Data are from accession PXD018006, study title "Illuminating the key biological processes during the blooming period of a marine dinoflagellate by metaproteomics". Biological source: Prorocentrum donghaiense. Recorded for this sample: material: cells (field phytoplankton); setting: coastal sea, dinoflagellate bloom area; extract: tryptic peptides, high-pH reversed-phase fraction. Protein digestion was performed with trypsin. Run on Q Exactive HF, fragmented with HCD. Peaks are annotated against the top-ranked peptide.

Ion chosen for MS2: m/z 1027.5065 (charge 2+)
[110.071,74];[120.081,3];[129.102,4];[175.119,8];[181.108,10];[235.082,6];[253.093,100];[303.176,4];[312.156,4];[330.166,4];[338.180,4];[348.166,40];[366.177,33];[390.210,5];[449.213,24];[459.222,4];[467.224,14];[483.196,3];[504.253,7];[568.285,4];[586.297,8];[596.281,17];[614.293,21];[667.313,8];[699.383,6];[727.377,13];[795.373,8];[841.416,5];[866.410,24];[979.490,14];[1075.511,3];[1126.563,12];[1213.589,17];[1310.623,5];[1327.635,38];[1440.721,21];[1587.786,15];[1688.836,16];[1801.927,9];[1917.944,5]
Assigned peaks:
175.119: y1 +R
303.176: y3 +GA
390.210: y4 +S
504.253: y5 +N
667.313: y6 +Y
795.373: y7 +Q
866.410: y8 +A
979.490: y9 +I
1126.563: y10 +F
1213.589: y11 +S
1327.635: y12 +N
1440.721: y13 +I
1587.786: y14 +F
1688.836: y15 +T
1801.927: y16 +I
253.093: b2 +HD
366.177: b3 +I
467.224: b4 +T
614.293: b5 +F
727.377: b6 +I
841.416: b7 +N
1075.511: b9 +SF
235.082: b2-H2O
348.166: b3-H2O
449.213: b4-H2O
596.281: b5-H2O
586.297: b10-NH3²⁺
338.180: a3
699.383: a6
312.156: DIT-H2O internal
330.166: DIT internal
110.071: imm. H
120.081: imm. F
Assignment: HDITFINSFIAQYNSGAR - very strong, 99%
Modified residues: none
Elemental formula: C92H136N26O28
Calculated mass: 2053.0017 Da
Mass error: -1.6 ppm
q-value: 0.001
Protein: Uncharacterized protein (PCOR1329_LOCUS9678, A0ABN9QBW7)
Neutral mass: 2052.998 Da